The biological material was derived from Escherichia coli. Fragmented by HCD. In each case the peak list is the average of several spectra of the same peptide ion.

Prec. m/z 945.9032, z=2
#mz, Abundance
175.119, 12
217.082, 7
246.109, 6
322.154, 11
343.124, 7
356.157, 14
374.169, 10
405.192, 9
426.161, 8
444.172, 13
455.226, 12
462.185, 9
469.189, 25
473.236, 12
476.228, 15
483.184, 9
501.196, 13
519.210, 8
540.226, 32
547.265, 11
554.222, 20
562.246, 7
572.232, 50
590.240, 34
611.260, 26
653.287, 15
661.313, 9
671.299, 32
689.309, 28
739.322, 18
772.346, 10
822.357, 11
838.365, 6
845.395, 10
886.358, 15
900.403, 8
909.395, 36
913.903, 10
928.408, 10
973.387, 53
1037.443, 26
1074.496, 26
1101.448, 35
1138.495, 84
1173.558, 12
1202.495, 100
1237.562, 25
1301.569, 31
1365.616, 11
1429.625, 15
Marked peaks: y1 (175.119), b2 (217.082), internal-SGT (246.109), y2 (322.154), b4-H2O (343.124), y3-CH4SO (405.192), b5-H2O (444.172), b5 (462.185), y3 (469.189), y4-CH4SO (476.228), b6-H2O (501.196), b6 (519.210), y4 (540.226), y5-CH4SO (547.265), a7 (562.246), b7-H2O (572.232), b7 (590.240), y5 (611.260), a8 (661.313), b8-H2O (671.299), b8 (689.309), y6 (739.322), b9-H2O (772.346), y7-CH4SO (822.357), y7 (886.358), b10-H2O (900.403), y8-CH4SO (909.395), precursor-CH4SO^2+ (913.903), y8 (973.387), y9-CH4SO (1037.443), y9 (1101.448), y10-CH4SO (1138.495), y10 (1202.495), y11-CH4SO (1237.562), y11 (1301.569), y13-CH4SO (1365.616), y13 (1429.625)
What it could be: {"TDSGTGAVTQSM[+15.9949]QAAM[+15.9949]M[+15.9949]R": 0.99}
Molecular formula: C71H123N23O31S3 | Monoisotopic mass: 1889.7917 Da | Protein's organism: Escherichia coli